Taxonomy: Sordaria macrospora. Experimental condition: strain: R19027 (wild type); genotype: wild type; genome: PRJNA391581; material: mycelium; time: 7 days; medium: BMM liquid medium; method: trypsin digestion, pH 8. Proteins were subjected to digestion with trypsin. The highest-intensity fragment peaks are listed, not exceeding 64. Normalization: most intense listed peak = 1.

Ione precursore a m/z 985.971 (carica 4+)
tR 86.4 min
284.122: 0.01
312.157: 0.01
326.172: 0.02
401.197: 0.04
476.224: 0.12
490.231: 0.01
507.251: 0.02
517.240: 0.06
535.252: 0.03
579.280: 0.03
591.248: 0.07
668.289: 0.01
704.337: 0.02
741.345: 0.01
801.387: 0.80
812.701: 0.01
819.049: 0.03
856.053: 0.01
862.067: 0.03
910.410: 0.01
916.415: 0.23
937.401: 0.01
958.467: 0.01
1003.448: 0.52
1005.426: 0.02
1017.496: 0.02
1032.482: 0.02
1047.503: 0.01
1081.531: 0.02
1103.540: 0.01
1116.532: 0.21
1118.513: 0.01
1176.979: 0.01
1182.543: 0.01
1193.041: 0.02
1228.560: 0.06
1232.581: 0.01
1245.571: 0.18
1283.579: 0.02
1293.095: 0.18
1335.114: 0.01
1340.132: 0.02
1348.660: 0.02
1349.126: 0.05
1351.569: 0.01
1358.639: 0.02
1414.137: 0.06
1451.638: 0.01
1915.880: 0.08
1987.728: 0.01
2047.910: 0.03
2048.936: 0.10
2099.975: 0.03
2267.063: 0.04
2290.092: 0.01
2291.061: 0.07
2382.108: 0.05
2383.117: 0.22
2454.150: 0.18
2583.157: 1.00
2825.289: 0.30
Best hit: YGGGSLPDEEKFASLINHPSPADAEIEISDPIDWDR (confidence 0.90)
Chemical formula: C174H258N44O61 | Cleavages seen: 15 of 35 | From protein: Uncharacterized protein (SMACR_04197, A0A8S8ZMU5) | Order not fixed by the main ion series: Y1-L6, P7-E10, K11-H18, P19-S20, P21-D23, W34-R36
Fragment assignments:
284.122: 0.01 <internal-PAD>
312.157: 0.01 <?>
326.172: 0.02 <internal-LPD>
401.197: 0.04 <y6²⁺>
476.224: 0.12 <y3>
490.231: 0.01 <?>
507.251: 0.02 <?>
517.240: 0.06 <b6-H2O>
535.252: 0.03 <b6>
579.280: 0.03 <?>
591.248: 0.07 <y4>
668.289: 0.01 <?>
704.337: 0.02 <y5>
741.345: 0.01 <?>
801.387: 0.80 <y6>
812.701: 0.01 <?>
819.049: 0.03 <?>
856.053: 0.01 <?>
862.067: 0.03 <?>
910.410: 0.01 <?>
916.415: 0.23 <y7>
937.401: 0.01 <?>
958.467: 0.01 <b18²⁺>
1003.448: 0.52 <y8>
1005.426: 0.02 <b10>
1017.496: 0.02 <?>
1032.482: 0.02 <?>
1047.503: 0.01 <b30³⁺>
1081.531: 0.02 <?>
1103.540: 0.01 <?>
1116.532: 0.21 <y9>
1118.513: 0.01 <?>
1176.979: 0.01 <?>
1182.543: 0.01 <?>
1193.041: 0.02 <?>
1228.560: 0.06 <y10-NH3>
1232.581: 0.01 <?>
1245.571: 0.18 <y10>
1283.579: 0.02 <b25-NH3²⁺>
1293.095: 0.18 <?>
1335.114: 0.01 <?>
1340.132: 0.02 <b26-NH3²⁺>
1348.660: 0.02 <b26²⁺>
1349.126: 0.05 <?>
1351.569: 0.01 <?>
1358.639: 0.02 <y11>
1414.137: 0.06 <?>
1451.638: 0.01 <?>
1915.880: 0.08 <b18>
1987.728: 0.01 <?>
2047.910: 0.03 <?>
2048.936: 0.10 <?>
2099.975: 0.03 <b20>
2267.063: 0.04 <?>
2290.092: 0.01 <?>
2291.061: 0.07 <?>
2382.108: 0.05 <?>
2383.117: 0.22 <b23>
2454.150: 0.18 <b24>
2583.157: 1.00 <b25>
2825.289: 0.30 <b27>